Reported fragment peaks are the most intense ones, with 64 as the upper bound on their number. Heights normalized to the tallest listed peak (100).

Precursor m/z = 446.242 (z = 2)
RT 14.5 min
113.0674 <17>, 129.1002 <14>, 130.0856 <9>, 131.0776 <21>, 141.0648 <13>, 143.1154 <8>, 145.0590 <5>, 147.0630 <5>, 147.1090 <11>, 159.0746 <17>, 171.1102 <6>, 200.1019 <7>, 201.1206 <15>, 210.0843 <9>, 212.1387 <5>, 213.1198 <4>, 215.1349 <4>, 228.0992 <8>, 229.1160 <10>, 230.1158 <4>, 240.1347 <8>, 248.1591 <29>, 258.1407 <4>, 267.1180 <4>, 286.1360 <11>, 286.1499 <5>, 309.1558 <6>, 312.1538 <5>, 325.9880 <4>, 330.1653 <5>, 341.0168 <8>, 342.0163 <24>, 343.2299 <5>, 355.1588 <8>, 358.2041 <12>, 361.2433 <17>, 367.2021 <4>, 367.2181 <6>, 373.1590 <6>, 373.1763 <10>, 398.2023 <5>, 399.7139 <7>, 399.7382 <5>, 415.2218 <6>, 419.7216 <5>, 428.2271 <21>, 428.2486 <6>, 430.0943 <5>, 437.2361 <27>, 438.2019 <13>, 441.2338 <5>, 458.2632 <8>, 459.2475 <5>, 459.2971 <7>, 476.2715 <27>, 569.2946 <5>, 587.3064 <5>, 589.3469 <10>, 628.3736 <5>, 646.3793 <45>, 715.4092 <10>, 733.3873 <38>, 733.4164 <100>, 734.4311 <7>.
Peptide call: GTSGIDLTK
Conf.: confident, 99%
Modified residues: none
Chemical formula: C37H66N10O15
Monoisotopic mass: 890.4709 Da
Intensity explained: 58%
Cleavages seen: 6 of 8
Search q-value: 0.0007
Matched peaks:
113.0674 <17> ?, 129.1002 <14> y1-H2O, 130.0856 <9> y1-NH3, 131.0776 <21> ?, 141.0648 <13> b2-H2O, 143.1154 <8> GI-CO internal, 145.0590 <5> SG internal, 147.0630 <5> ?, 147.1090 <11> ?, 159.0746 <17> b2, 171.1102 <6> GI internal, 200.1019 <7> ?, 201.1206 <15> ID-CO internal, 210.0843 <9> ?, 212.1387 <5> ?, 213.1198 <4> ?, 215.1349 <4> ?, 228.0992 <8> b3-H2O, 229.1160 <10> ID internal, 230.1158 <4> ?, 240.1347 <8> ?, 248.1591 <29> y2, 258.1407 <4> ?, 267.1180 <4> ?, 286.1360 <11> GID internal, 286.1499 <5> ?, 309.1558 <6> ?, 312.1538 <5> DLT-H2O internal, 325.9880 <4> ?, 330.1653 <5> DLT internal, 341.0168 <8> ?, 342.0163 <24> ?, 343.2299 <5> y3-H2O, 355.1588 <8> ?, 358.2041 <12> y7-H2O++, 361.2433 <17> y3, 367.2021 <4> y7++, 367.2181 <6> ?, 373.1590 <6> ?, 373.1763 <10> ?, 398.2023 <5> b5-H2O, 399.7139 <7> ?, 399.7382 <5> ?, 415.2218 <6> ?, 419.7216 <5> ?, 428.2271 <21> ?, 428.2486 <6> ?, 430.0943 <5> ?, 437.2361 <27> prec-H2O++, 438.2019 <13> ?, 441.2338 <5> ?, 458.2632 <8> y4-H2O, 459.2475 <5> y4-NH3, 459.2971 <7> ?, 476.2715 <27> y4, 569.2946 <5> ?, 587.3064 <5> ?, 589.3469 <10> y5, 628.3736 <5> y6-H2O, 646.3793 <45> y6, 715.4092 <10> y7-H2O, 733.3873 <38> ?, 733.4164 <100> y7, 734.4311 <7> ?.

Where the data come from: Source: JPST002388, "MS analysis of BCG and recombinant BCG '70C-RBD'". Sample details: organism: Mycobacterium bovis BCG; medium: Sauton medium; extract: SDS-PAGE gel band, in-gel trypsin digest. Digestion of the proteins employed trypsin. Measured on TripleTOF 5600.